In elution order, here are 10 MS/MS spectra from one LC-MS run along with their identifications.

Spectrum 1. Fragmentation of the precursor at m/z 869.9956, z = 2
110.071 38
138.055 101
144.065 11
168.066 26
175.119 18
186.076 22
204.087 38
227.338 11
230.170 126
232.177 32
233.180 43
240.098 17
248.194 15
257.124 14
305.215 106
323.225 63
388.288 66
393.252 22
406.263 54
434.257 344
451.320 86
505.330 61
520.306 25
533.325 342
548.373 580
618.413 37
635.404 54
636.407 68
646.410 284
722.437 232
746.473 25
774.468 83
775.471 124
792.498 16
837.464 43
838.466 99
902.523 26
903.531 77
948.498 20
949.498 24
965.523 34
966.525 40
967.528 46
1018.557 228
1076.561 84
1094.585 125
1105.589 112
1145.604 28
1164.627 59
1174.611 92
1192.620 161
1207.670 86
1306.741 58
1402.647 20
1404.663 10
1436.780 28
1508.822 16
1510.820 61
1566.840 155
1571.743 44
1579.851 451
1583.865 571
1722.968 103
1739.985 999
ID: (+304.21)-EVIQQDSSPK(+304.21)
Est. probability: 99%
Formula: C63[13C]14H129N15[15N]4O25
Explained intensity: 37%
Species: Rattus norvegicus
Ion assignments: cleaved tag = 305.22; a1+ = 406.26; b1+ = 434.26; y1+ = 451.32; a2+ = 505.33; b2+ = 533.33; y2+ = 548.37; a3+ = 618.41; y3+ = 635.40; b3+ = 646.41; y4+ = 722.44; a4+ = 746.47; b4+ = 774.47; y5+ = 837.46; b5+ = 902.52; y6-NH3+ = 948.50; y6-NH3+ isotope = 949.50; y6+ = 965.52; y6+ isotope = 966.53; y6+ 2nd isotope = 967.53; y7-NH3+ = 1076.56

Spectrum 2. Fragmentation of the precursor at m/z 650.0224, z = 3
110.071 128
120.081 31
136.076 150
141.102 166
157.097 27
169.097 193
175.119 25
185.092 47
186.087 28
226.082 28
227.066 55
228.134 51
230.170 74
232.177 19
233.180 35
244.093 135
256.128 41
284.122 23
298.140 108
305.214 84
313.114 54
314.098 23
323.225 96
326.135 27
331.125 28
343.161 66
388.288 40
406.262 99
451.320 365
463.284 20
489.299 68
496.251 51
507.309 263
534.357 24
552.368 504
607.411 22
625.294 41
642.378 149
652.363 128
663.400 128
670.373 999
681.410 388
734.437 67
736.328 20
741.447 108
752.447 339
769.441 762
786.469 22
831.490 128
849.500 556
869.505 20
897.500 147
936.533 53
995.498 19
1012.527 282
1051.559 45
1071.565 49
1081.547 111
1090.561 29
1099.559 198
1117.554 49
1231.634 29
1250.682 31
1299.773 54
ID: (+304.21)-TTYVQDSPAETK(+304.21)
Est. probability: 99%
Formula: C73[13C]14H140N16[15N]4O29
Explained intensity: 88%
Species: Rattus norvegicus
Ion assignments: immonium Y = 136.08; internal PA-CO = 141.10; internal SP-CO = 157.10; internal PA = 169.10; internal SP = 185.09; internal VQ = 228.13; internal QD = 244.09; internal SPA = 256.13; internal PAE = 298.14; cleaved tag = 305.21; internal QDS-H2O = 313.11; internal QDS = 331.13; internal VQD = 343.16; b1+ = 406.26; y1+ = 451.32; b2-H2O+ = 489.30; b2+ = 507.31; y2-H2O+ = 534.36; y2+ = 552.37; a3+ = 642.38; b3-H2O+ = 652.36; y3-H2O+ = 663.40; b3+ = 670.37; y3+ = 681.41; y4-H2O+ = 734.44; a4+ = 741.45; y4+ = 752.45; b4+ = 769.44; y5-H2O+ = 831.49; y5+ = 849.50; a5+ = 869.51; b5+ = 897.50; y6+ = 936.53; b6-NH3+ = 995.50; b6+ = 1012.53; y7+ = 1051.56; a7+ = 1071.57; b7-H2O+ = 1081.55; b7+ = 1099.56

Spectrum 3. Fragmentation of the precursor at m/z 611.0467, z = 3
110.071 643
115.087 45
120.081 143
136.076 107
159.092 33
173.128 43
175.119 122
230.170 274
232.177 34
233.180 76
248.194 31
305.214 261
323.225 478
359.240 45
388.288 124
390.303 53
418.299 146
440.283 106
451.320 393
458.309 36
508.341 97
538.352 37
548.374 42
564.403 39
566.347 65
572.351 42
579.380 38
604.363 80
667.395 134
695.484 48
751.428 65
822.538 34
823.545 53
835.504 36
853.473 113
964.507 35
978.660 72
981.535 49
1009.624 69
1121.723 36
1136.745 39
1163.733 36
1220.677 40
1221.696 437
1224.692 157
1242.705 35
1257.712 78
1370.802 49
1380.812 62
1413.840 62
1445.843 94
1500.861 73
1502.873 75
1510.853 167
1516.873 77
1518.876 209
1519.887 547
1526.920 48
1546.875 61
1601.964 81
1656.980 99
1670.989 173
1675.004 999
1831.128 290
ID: (+304.21)-LK(+304.21)QWTDK(+304.21)
Est. probability: 90%
Formula: C66[13C]21H142N14[15N]6O21
Explained intensity: 21%
Species: Rattus norvegicus
Ion assignments: immonium W = 159.09; cleaved tag = 305.21; a1+ = 390.30; b1+ = 418.30; y1+ = 451.32; y2+ = 566.35; y3+ = 667.40; y4+ = 853.47; y5-NH3+ = 964.51; b3+ = 978.66; y5+ = 981.54; b6+ = 1380.81; y6+ = 1413.84; prec+ = 1831.13

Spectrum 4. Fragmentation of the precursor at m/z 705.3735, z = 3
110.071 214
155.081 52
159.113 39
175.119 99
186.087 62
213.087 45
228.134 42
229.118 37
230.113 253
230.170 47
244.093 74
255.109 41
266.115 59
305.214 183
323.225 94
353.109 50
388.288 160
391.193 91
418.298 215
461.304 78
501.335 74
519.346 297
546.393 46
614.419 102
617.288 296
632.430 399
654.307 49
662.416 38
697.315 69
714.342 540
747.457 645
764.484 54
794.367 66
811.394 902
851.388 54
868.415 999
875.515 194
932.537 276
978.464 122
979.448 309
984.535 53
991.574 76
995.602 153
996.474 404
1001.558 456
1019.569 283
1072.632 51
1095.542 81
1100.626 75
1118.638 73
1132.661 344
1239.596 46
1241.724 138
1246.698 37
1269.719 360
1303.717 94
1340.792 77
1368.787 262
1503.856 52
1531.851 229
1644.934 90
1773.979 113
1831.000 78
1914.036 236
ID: (+304.21)-LTLDQGSVQGPPPESER
Est. probability: 99%
Formula: C84[13C]7H149N23[15N]2O32
Explained intensity: 69%
Ion assignments: internal GP = 155.08; y1+ = 175.12; internal QG = 186.09; internal VQ = 228.13; internal LD = 229.12; internal DQ = 244.09; cleaved tag = 305.21; y3+ = 391.19; b1+ = 418.30; b2-H2O+ = 501.34; b2+ = 519.35; b3-H2O+ = 614.42; y5+ = 617.29; b3+ = 632.43; y6-NH3+ = 697.32; y6+ = 714.34; b4+ = 747.46; y7-NH3+ = 794.37; y7+ = 811.39; y8-NH3+ = 851.39; y8+ = 868.42; b5+ = 875.52; b6+ = 932.54; y9-H2O+ = 978.46; y9-NH3+ = 979.45; a7+ = 991.57; y9+ = 996.47; b7-H2O+ = 1001.56; b7+ = 1019.57; y10+ = 1095.54; b8-H2O+ = 1100.63; b8+ = 1118.64; y12+ = 1239.60; b9+ = 1246.70; b10+ = 1303.72

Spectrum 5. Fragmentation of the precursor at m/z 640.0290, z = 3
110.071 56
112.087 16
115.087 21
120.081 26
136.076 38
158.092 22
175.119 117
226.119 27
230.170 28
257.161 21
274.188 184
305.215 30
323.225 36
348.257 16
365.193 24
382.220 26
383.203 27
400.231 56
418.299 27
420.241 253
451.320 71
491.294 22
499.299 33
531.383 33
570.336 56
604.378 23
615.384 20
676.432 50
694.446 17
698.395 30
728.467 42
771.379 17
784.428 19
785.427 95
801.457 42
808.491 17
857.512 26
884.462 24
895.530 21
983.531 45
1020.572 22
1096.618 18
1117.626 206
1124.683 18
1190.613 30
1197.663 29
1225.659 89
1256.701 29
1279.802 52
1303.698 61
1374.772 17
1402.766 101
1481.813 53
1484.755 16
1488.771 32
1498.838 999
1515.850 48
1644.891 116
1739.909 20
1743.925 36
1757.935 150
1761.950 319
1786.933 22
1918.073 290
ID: (+304.21)-DPQRPYELVIEVR
Est. probability: 99%
Formula: C80[13C]7H141N21[15N]2O25
Explained intensity: 63%
Ion assignments: immonium R-NH3 = 112.09; immonium Y = 136.08; y1-NH3+ = 158.09; y1+ = 175.12; internal PQ = 226.12; y2-NH3+ = 257.16; y2+ = 274.19; cleaved tag = 305.22; internal PQR = 382.22; b1+ = 420.24; y5+ = 615.38; y6+ = 728.47; internal PQRPYE = 771.38; b4-NH3+ = 784.43; b4+ = 801.46; y7+ = 857.51; y8+ = 1020.57; y9+ = 1117.63; b7+ = 1190.61; y10-NH3+ = 1256.70; b8+ = 1303.70; a9+ = 1374.77; b9+ = 1402.77; y12-NH3+ = 1481.81; y12+ = 1498.84; b10+ = 1515.85; b11+ = 1644.89; prec+ = 1918.07

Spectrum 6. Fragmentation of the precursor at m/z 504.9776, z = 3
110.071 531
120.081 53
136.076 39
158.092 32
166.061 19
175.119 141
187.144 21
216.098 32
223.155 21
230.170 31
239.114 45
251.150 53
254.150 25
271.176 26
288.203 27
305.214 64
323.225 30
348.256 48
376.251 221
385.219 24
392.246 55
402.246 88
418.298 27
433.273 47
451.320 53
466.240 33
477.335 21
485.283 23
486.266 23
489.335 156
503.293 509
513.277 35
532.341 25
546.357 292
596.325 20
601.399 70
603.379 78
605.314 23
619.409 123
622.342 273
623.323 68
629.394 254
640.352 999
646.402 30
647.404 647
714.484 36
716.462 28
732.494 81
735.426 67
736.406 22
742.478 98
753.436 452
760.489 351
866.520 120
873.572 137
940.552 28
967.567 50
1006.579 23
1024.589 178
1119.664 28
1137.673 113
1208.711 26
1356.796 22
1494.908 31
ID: (+304.21)-ALGTLLHTNLR
Est. probability: 99%
Formula: C61[13C]7H118N18[15N]2O18
Explained intensity: 88%
Species: Rattus norvegicus
Ion assignments: immonium H = 110.07; y1-NH3+ = 158.09; y1+ = 175.12; internal TN = 216.10; internal LH-CO = 223.16; internal HT = 239.11; internal LH = 251.15; y2-NH3+ = 271.18; y2+ = 288.20; cleaved tag = 305.21; a1+ = 348.26; b1+ = 376.25; y3-NH3+ = 385.22; y3+ = 402.25; internal LHTN = 466.24; y4-H2O+ = 485.28; y4-NH3+ = 486.27; b2+ = 489.34; y4+ = 503.29; b3+ = 546.36; a4+ = 619.41; y5-H2O+ = 622.34; y5-NH3+ = 623.32; b4-H2O+ = 629.39; y5+ = 640.35; b4+ = 647.40; a5+ = 732.49; y6-H2O+ = 735.43; y6-NH3+ = 736.41; b5-H2O+ = 742.48; y6+ = 753.44; b5+ = 760.49; y7+ = 866.52; b6+ = 873.57; y8+ = 967.57; y9-H2O+ = 1006.58; y9+ = 1024.59; y10-H2O+ = 1119.66; y10+ = 1137.67

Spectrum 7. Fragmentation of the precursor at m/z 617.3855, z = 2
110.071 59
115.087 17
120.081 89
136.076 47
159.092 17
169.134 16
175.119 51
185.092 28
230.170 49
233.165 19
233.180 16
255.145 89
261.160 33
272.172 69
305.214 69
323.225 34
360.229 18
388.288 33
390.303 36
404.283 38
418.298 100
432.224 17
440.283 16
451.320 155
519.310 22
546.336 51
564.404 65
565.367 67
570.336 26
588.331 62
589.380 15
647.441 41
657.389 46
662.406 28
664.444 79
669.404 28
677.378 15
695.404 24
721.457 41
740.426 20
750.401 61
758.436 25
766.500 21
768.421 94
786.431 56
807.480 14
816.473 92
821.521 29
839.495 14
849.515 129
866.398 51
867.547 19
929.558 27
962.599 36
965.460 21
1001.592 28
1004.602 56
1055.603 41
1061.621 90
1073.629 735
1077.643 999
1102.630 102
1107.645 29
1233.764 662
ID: (+304.21)-LFVGQIPR
Est. probability: 99%
Formula: C52[13C]7H97N13[15N]2O13
Explained intensity: 31%
Ion assignments: immonium F = 120.08; y1+ = 175.12; y2-NH3+ = 255.15; y2+ = 272.17; cleaved tag = 305.21; a1+ = 390.30; b1+ = 418.30; b2+ = 565.37; y5+ = 570.34; y6+ = 669.40; b4+ = 721.46; y7+ = 816.47; a5+ = 821.52; b5+ = 849.52; b6+ = 962.60; prec+ = 1233.76

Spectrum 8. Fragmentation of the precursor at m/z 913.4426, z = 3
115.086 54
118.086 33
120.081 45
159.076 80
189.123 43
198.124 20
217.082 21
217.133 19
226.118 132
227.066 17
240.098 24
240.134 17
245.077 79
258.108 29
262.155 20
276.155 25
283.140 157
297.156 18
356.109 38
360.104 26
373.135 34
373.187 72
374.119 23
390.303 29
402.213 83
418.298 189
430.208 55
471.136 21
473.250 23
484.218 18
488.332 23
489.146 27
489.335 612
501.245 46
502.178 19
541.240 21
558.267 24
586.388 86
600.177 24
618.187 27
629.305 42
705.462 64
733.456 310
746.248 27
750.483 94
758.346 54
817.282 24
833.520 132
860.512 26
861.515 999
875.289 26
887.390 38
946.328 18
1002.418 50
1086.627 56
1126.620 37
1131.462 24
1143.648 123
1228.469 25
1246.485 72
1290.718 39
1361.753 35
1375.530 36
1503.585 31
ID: (+304.21)-LAPFQPQGFAGAEEDEDEQVSAV
Est. probability: 99%
Formula: C114[13C]7H181N27[15N]2O43
Explained intensity: 80%
Species: Rattus norvegicus
Ion assignments: y1+ = 118.09; immonium F = 120.08; internal SA = 159.08; y2+ = 189.12; internal QP-CO = 198.12; internal ED-CO = 217.08; internal QP = 226.12; internal ED-H2O = 227.07; internal EQ-H2O = 240.10; internal ED = 245.08; internal EQ = 258.11; y3+ = 276.16; internal PQG = 283.14; internal EED-H2O = 356.11; internal DED = 360.10; internal DEQ = 373.14; internal PFQ = 373.19; internal EED = 374.12; a1+ = 390.30; b1+ = 418.30; internal PQGF = 430.21; internal EDED = 489.15; b2+ = 489.34; internal FQPQ = 501.25; internal EDEQ = 502.18; internal PQGFAG = 558.27; b3+ = 586.39; a4+ = 705.46; b4+ = 733.46; a5+ = 833.52; b5+ = 861.52; b7+ = 1086.63; b8-NH3+ = 1126.62; b8+ = 1143.65; b9+ = 1290.72; b10+ = 1361.75

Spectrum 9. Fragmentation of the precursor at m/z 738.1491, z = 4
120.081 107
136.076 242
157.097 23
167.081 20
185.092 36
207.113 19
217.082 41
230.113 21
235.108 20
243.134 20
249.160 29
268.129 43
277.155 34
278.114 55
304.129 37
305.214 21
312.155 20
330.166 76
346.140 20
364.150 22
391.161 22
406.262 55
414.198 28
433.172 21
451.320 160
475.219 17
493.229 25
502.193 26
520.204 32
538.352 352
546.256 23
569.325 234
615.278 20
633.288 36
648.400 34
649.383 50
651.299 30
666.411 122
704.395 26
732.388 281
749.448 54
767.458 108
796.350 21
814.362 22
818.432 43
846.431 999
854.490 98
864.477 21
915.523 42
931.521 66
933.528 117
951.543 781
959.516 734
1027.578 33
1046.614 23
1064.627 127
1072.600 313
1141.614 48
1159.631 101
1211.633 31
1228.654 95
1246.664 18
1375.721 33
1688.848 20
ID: (+304.21)-TYYNLISSFSELYLPSTQSK(+304.21)
Est. probability: 99%
Formula: C124[13C]14H211N25[15N]4O41
Explained intensity: 92%
Species: Rattus norvegicus
Ion assignments: immonium F = 120.08; immonium Y = 136.08; internal PS-CO = 157.10; internal PS-H2O = 167.08; internal PS = 185.09; internal SF-CO = 207.11; internal SE = 217.08; internal TQ = 230.11; internal SF = 235.11; internal EL = 243.13; internal LY-CO = 249.16; internal LY = 277.16; internal YN = 278.11; cleaved tag = 305.21; internal SEL-H2O = 312.16; internal SEL = 330.17; internal FSE-H2O = 346.14; internal FSE = 364.15; b1+ = 406.26; internal PSTQ = 414.20; y1+ = 451.32; internal SELY = 493.23; y2+ = 538.35; b2+ = 569.33; y3-H2O+ = 648.40; y3-NH3+ = 649.38; y3+ = 666.41; a3+ = 704.40; b3+ = 732.39; y4-H2O+ = 749.45; y4+ = 767.46; a4+ = 818.43; b4+ = 846.43; y5+ = 854.49; a5+ = 931.52; y6-H2O+ = 933.53; y6+ = 951.54; b5+ = 959.52; y7-H2O+ = 1046.61; y7+ = 1064.63; b6+ = 1072.60; b7-H2O+ = 1141.61; b7+ = 1159.63; b8-H2O+ = 1228.65; b8+ = 1246.66; b9-H2O+ = 1375.72

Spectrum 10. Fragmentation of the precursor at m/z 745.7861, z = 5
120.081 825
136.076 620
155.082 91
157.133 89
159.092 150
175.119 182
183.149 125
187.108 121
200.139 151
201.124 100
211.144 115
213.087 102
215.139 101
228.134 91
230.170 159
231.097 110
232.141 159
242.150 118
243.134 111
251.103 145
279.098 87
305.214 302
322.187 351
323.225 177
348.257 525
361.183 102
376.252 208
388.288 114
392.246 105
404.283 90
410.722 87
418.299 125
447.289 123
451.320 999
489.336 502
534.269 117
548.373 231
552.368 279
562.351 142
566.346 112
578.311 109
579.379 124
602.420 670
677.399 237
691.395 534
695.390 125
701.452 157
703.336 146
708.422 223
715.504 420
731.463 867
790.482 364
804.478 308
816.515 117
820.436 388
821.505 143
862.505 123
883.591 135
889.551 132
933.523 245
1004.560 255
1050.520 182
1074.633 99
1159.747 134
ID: (+304.21)-ALLEMTEEVDYDVDSYATQLEAILEQK(+304.21)
Est. probability: 90%
Formula: C152[13C]14H264N32[15N]4O57S
Explained intensity: 48%
Ion assignments: immonium Y = 136.08; internal TE-H2O = 213.09; internal LE-CO = 215.14; internal TE = 231.10; internal QL = 242.15; internal LE = 243.13; internal SY = 251.10; internal DY = 279.10; cleaved tag = 305.21; a1+ = 348.26; b1+ = 376.25; y1+ = 451.32; b2+ = 489.34; y2-NH3+ = 562.35; y2+ = 579.38; b3+ = 602.42; y3-NH3+ = 691.40; y3+ = 708.42; b4+ = 731.46; y4-NH3+ = 804.48; y4+ = 821.51; b5+ = 862.51

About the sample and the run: Species of origin: Rattus norvegicus. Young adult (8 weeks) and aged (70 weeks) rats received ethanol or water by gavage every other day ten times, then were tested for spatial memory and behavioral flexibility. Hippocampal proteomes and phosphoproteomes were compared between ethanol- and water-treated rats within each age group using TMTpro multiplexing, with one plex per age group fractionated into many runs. Experimental condition: material: hippocampus; time: young adult (8 weeks old at start); tmt mix: ethanol gavage and water gavage rats; fraction: 20. Peptides were generated by digestion with trypsin. Acquired on Q Exactive HF.